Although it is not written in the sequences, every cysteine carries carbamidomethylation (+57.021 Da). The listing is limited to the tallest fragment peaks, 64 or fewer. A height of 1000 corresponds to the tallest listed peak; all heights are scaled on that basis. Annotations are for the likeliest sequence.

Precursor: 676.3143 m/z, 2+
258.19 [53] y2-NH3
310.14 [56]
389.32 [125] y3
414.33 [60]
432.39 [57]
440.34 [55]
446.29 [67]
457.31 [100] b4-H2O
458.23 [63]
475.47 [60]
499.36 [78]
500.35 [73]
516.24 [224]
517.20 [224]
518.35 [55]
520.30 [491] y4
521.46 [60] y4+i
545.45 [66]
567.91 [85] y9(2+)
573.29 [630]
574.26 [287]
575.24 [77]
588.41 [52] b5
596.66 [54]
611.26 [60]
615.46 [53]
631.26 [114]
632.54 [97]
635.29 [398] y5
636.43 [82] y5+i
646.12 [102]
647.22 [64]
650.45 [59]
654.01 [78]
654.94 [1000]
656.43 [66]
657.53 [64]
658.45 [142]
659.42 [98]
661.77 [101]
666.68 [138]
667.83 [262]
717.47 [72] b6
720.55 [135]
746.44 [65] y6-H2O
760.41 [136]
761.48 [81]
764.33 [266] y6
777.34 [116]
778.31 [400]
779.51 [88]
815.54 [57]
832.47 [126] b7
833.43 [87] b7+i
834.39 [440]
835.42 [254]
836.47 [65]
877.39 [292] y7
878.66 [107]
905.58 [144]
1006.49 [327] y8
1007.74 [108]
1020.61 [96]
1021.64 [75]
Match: [+43.0058]-SSKELEDMNQK
Confidence: fairly high
Modifications: carbamylation on the N-terminus
Calculated monoisotopic mass: 1350.6085 Da
Error: +4.1 ppm
Matched intensity: 28%
Taxon: Mus musculus
Measured neutral mass: 1350.614 Da
Order not shown by the fragments: S1-S2, N9-K11

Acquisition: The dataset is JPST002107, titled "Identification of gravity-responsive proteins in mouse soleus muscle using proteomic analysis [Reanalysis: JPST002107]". Sample source (organism): Mus musculus. Experimental condition: strain: C57BL/6J; material: soleus muscle; treatment: spaceflight. Proteins were digested with trypsin. Which instrument? LTQ Orbitrap Elite. MS2 resolution: low (0.5 m/z tolerance).